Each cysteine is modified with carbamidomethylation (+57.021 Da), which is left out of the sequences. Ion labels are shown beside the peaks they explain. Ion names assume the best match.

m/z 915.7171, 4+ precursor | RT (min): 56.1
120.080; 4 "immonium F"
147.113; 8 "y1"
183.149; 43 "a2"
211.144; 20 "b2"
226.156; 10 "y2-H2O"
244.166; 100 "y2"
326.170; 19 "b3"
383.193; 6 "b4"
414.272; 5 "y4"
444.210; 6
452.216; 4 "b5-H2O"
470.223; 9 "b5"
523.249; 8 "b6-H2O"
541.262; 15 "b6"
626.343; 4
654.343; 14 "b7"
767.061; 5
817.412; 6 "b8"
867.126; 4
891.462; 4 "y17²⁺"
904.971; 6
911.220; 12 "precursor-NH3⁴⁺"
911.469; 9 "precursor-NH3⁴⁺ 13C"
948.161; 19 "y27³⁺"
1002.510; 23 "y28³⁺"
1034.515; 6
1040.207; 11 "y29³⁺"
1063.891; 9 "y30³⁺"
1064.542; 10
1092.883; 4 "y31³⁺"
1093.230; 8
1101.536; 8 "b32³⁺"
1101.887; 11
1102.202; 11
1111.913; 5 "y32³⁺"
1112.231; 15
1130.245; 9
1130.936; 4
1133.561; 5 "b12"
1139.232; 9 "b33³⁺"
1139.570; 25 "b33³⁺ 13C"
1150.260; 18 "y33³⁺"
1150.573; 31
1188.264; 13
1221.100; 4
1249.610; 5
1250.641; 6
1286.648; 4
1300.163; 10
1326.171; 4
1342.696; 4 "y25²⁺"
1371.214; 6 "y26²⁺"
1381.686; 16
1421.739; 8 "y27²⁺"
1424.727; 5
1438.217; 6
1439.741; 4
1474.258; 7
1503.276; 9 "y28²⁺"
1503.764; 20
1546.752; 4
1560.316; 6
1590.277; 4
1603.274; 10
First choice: PLDGSALYTGSALDFVRNNLFTSSAGYRAAEGIPK via the M+1 peak (85%)
Molecular formula: C163H252N44O52 | Share of listed intensity explained: 64% | Bonds covered: 15 of 34 | Taxon: Homo sapiens | Measured neutral mass: 3658.839 Da (M+1 peak) | Stretches of unproven order: P1-L2, S11-A12, L13-N18, N19-E31

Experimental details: The sample originates from Homo sapiens. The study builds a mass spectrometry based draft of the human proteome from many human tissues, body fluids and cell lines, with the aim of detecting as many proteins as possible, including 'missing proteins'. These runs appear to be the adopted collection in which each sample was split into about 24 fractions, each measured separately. Protease: trypsin. Fragmentation: HCD.